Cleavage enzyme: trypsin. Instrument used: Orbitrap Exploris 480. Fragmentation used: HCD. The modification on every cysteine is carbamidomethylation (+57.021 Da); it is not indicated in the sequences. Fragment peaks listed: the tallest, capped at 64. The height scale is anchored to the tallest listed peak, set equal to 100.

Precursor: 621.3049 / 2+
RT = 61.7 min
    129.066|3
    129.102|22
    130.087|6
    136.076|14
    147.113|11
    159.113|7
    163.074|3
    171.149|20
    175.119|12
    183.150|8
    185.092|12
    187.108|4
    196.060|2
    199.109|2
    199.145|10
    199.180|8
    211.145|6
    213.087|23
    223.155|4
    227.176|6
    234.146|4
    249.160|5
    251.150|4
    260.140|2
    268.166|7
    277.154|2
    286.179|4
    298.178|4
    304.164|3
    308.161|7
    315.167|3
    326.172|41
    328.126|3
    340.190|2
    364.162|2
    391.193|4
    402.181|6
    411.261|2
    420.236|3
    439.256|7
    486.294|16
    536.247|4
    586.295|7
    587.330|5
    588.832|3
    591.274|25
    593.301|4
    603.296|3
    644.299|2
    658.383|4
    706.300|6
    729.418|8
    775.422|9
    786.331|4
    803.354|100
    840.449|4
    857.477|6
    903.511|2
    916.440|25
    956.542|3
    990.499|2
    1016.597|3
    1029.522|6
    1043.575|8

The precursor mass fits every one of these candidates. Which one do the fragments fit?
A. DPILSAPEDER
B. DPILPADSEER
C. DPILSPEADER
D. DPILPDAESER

Which one? D, DPILPDAESER. How many b and y ions match? 9 for A, 10 for B, 9 for C and 12 for D.

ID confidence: almost certain, 99%
Ion assignments: 803.35 y7, 326.17 b3, 591.27 y5, 916.44 y8, 213.09 b2, 175.12 y1, 185.09 a2, 199.18 internal IL-CO, 183.15 internal PI-CO, 308.16 b3-H2O, 439.26 b4, 211.15 internal PI, 706.30 y6, 227.18 internal IL, 1029.52 y9, 402.18 y7 2+, 298.18 a3, 391.19 y3, 786.33 y7-NH3, 304.16 y2, 411.26 a4
Another precursor seems to contribute: VVSVQAATPLEK, 2+, precursor 621.36. Ions: 147.11 y1, 199.15 b2, 286.18 b3, 486.29 y4, 658.38 y6, 729.42 y7, 857.48 y8, 956.54 y9, 1043.58 y10